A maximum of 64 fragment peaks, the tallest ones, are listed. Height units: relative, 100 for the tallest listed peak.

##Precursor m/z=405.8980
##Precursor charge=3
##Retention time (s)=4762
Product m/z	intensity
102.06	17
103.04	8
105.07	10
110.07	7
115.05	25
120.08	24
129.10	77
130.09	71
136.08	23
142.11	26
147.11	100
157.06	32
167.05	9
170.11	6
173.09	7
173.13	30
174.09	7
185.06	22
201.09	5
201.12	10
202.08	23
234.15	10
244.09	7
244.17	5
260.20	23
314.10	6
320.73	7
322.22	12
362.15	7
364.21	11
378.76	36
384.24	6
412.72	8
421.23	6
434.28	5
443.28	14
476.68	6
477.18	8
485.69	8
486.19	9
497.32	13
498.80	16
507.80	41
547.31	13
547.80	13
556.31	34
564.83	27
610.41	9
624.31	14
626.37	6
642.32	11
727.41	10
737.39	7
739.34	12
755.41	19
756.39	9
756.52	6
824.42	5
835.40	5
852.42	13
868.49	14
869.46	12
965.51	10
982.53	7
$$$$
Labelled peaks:
ion	m/z
immonium E	102.06
y1-H2O	129.10
y1-NH3	130.09
y1	147.11
a2	174.09
b2-NH3	185.06
b2	202.08
int NE	244.09
y4(2+)	244.17
y2	260.20
b3-NH3	314.10
y5(2+)	322.22
y6(2+)	378.76
int LRN	384.24
y7-H2O(2+)	434.28
y7(2+)	443.28
int LRNL	497.32
y8-H2O(2+)	498.80
y8(2+)	507.80
y9-NH3(2+)	556.31
y9(2+)	564.83
Match: SNEELRNLIK (99%)
Elemental formula: C51H90N16O18
Calculated mass: 1214.6619 Da
Error: +8.4 ppm
Matched intensity: 53%
From protein: Laminin subunit beta-1 (LAMB1, P07942)
Protein's organism: Homo sapiens

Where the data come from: The material is from Homo sapiens. Recorded for this sample: method: Q Exactive, LC-MS/MS. enzyme=trypsin. The method of fragmentation was HCD.